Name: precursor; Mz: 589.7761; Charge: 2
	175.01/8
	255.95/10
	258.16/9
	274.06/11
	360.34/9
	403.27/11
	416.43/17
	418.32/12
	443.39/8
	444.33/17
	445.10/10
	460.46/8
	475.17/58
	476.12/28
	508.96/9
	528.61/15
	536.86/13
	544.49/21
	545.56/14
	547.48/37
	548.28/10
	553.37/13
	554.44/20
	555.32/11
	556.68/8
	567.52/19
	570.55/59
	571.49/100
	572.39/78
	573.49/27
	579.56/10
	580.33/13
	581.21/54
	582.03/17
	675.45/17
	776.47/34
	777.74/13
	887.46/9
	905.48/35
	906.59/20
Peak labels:
  418.32 y3
  547.48 y4
  675.45 y5
  776.47 y6
  905.48 y7
  403.27 b3
  581.21 precursor-H2O 2+
  906.59 y7 iso1
Interpretation: [Carbamidomethyl]-SEETKENER (prob. 0.55); SE[Carbamidomethyl]ETKENER (prob. 0.15)
The doubt is over which residue is modified.

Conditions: organism=Mus musculus. Recorded for this sample: run type: fraction series; material: bone marrow-derived macrophage conditioned medium; medium: serum-free medium; time: 24 hours culture; extract: SDS-PAGE gel slices, in-gel trypsin digest. The peptides result from digestion with trypsin. The measurements were made on LTQ Orbitrap. Fragment tolerance: 0.5 m/z.